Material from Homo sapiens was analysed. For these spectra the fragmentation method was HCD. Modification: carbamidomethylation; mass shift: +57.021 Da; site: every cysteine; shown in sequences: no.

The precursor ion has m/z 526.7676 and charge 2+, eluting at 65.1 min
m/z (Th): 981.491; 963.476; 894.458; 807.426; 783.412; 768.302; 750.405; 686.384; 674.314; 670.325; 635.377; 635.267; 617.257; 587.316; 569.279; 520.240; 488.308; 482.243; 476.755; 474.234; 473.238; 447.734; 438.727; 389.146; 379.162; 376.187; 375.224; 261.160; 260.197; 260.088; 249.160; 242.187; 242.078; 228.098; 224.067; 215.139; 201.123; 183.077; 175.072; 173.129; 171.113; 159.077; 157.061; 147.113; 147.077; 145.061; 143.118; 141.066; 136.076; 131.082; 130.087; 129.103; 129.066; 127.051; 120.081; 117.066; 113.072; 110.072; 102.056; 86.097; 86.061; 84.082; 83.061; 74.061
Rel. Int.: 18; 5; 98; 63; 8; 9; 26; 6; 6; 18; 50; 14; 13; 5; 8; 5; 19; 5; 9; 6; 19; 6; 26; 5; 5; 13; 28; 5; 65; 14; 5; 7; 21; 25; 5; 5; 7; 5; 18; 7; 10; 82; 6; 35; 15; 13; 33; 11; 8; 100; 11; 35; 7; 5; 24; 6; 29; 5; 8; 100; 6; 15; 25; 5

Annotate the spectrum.
Imm-K-NH3 84.082, Imm-L/I 86.097, int. SG-CO 117.066, Imm-F 120.081, int. SG-H2O 127.051, y(1)-H2O 129.103, y(1)-NH3 130.087, a(2) 131.082, b(2)-H2O 141.066, int. SG 145.061, int. SS-CO 147.077, y(1) 147.113, int. SS-H2O 157.061, b(2) 159.077, int. SS 175.072, b(3)-H2O 228.098, int. SGD-H2O 242.078, y(2)-H2O 242.187, int. SGD 260.088, y(2) 260.197, int. FL 261.160, y(3) 375.224, int. DFL 376.187, y(8)-H2O^2+ 438.727, y(8)^2+ 447.734, y(9)-H2O^2+ 482.243, y(4) 488.308, y(5) 635.377, y(6) 750.405, y(7) 807.426, y(8) 894.458, y(9)-H2O 963.476, y(9) 981.491

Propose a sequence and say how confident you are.
ASSGDFLDLK (99%)